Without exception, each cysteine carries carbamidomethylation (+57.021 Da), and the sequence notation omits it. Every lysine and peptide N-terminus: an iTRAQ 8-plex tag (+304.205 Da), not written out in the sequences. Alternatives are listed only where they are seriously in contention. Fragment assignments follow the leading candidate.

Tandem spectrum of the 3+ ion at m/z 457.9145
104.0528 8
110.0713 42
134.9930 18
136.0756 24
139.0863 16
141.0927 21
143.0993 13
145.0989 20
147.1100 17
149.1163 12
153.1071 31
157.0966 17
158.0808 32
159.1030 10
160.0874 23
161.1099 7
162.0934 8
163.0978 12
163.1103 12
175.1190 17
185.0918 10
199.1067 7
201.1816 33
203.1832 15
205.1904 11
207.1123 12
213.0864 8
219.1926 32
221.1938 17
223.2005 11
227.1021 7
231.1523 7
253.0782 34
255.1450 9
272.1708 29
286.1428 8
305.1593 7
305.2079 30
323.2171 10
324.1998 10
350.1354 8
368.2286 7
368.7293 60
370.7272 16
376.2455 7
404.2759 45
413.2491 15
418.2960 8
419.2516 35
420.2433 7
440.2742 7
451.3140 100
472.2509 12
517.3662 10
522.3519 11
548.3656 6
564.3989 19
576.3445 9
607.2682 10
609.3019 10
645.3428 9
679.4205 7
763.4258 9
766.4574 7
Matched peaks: y1 +R = 175.12, y2 +P = 272.17, y4 +AE = 472.25, y5 +H = 609.30, y5^2 = 305.16, b1 +V = 404.28, b2 +I = 517.37, b4 +MD = 763.43, y2-17 = 255.15, imm(M) = 104.05, imm(H) = 110.07
Ranking:
1. VIMDHAEPR: very strong, 99%
Molecular formula: C52[13C]7H98N17[15N]O17S; Calculated mass: 1370.7283 Da; Cleavages seen: 6 of 8; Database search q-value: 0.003; Organism: Penaeus vannamei; Precursor neutral mass: 1370.722 Da; Termini: one end was not made by the enzyme

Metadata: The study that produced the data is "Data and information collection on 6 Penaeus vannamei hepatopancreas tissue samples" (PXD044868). Material from Penaeus vannamei was analysed. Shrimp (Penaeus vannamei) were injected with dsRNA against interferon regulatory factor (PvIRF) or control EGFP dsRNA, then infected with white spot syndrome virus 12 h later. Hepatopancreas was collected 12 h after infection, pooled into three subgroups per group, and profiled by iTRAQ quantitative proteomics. Proteins were digested with trypsin. Run on Q Exactive HF.